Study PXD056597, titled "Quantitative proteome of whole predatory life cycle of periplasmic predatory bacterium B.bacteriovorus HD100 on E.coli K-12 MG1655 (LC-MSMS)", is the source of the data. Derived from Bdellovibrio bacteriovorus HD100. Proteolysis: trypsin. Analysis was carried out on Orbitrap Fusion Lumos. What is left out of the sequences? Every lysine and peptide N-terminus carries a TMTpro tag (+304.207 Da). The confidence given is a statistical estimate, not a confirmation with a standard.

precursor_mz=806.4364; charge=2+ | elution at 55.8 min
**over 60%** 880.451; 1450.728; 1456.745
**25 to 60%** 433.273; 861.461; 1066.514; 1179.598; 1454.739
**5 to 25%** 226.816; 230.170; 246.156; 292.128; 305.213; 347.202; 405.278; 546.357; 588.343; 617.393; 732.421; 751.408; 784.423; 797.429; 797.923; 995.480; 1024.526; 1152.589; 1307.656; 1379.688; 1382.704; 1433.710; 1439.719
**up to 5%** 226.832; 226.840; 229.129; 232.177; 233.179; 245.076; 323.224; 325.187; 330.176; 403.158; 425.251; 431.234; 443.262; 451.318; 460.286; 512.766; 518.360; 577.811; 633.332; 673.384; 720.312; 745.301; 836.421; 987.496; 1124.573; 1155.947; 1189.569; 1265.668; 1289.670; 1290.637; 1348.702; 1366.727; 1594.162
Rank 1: QIADEYQLTAR
Probability: 99%
Theoretical neutral mass: 1610.8589 Da | Intensity explained: 51% | Backbone bonds with an ion: 9 of 10 | Protein match: HTH cro/C1-type domain-containing protein (Bd1749, Q6MM90) | Residues: 109-119 | Species: Bdellovibrio bacteriovorus | Observed mass: 1610.858 Da | Order not fixed by the main ion series: A10-R11
Matched peaks: 246.156 = y(2) | 347.202 = y(3) | 460.286 = y(4) | 588.343 = y(5) | 751.408 = y(6) | 880.451 = y(7) | 995.480 = y(8) | 1066.514 = y(9) | 1179.598 = y(10) | 433.273 = b(1) | 546.357 = b(2) | 617.393 = b(3) | 732.421 = b(4) | 861.461 = b(5) | 1024.526 = b(6) | 1152.589 = b(7) | 1265.668 = b(8) | 1366.727 = b(9) | 229.129 = y(2)-NH3 | 330.176 = y(3)-NH3 | 443.262 = y(4)-NH3 | 1348.702 = b(9)-H2O | 405.278 = a(1) | 518.360 = a(2) | 797.429 = prec-H2O 2+ | 797.923 = prec-NH3 2+ | 245.076 = DE internal | 292.128 = YQ internal | 305.213 = whole tag